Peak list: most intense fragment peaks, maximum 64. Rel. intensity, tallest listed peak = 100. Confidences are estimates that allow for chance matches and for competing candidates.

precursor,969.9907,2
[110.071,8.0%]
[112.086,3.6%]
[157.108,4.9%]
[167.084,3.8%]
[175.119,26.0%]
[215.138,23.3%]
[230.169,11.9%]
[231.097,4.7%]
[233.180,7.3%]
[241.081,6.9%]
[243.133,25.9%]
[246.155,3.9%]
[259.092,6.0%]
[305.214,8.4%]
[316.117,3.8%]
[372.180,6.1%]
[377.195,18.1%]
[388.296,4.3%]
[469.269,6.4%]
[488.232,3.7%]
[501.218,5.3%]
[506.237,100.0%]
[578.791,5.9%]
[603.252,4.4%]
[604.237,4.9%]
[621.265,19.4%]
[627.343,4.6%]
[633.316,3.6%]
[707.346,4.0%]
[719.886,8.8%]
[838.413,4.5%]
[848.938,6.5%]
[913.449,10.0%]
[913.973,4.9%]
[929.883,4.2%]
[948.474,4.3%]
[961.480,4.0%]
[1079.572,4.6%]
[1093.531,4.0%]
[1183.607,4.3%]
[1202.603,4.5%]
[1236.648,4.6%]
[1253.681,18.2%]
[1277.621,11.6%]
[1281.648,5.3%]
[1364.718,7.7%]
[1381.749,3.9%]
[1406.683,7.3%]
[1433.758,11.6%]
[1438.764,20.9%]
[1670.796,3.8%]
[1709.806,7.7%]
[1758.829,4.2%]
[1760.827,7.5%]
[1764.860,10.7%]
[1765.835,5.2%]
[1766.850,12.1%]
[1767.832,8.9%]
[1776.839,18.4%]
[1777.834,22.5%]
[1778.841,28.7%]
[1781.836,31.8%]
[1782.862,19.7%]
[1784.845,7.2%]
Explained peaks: 175.119 -> y1+, 246.155 -> y2+, 377.195 -> y3+, 506.237 -> y4+, 621.265 -> y5+, 1253.681 -> y8+, 627.343 -> y8++, 1381.749 -> y9+, 1438.764 -> y10+, 719.886 -> y10++, 848.938 -> y12++, 913.449 -> y13++, 243.133 -> b2+, 372.180 -> b3+, 501.218 -> b4+, 1433.758 -> b10+, 1764.860 -> b13+, 157.108 -> y1-H2O+, 488.232 -> y4-H2O+, 603.252 -> y5-H2O+, 604.237 -> y5-NH3+, 1236.648 -> y8-NH3+, 1364.718 -> y9-NH3+, 838.413 -> b12-H2O++, 215.138 -> a2+, 961.480 -> p-NH3++, 231.097 -> int(EE-CO), 241.081 -> int(EE-H2O), 259.092 -> int(EE), 112.086 -> immonium R-NH3, 305.214 -> cleaved tag
Possible peptides:
  LEEEGQSLK(+304.21)DEMAR, 99%
Modifications: a TMTpro tag on K9
Formula: C74[13C]7H136N20[15N]2O30S
Precursor error: -1.1 ppm
Explained intensity: 57%
Bonds covered: 11 of 13
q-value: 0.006
Protein: Glial fibrillary acidic protein (GFAP, P14136)
Species: Homo sapiens
Order not shown by the fragments: S7-K9

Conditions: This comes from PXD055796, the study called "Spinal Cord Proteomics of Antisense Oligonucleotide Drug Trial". The sample was taken from Homo sapiens. Conditions of this sample: run type: fraction series; material: spinal cord tissue; extract: high-pH reversed-phase peptide fraction; fraction: 24. Enzymatic digestion was performed using trypsin. Instrument = Orbitrap Astral; fragmentation = HCD.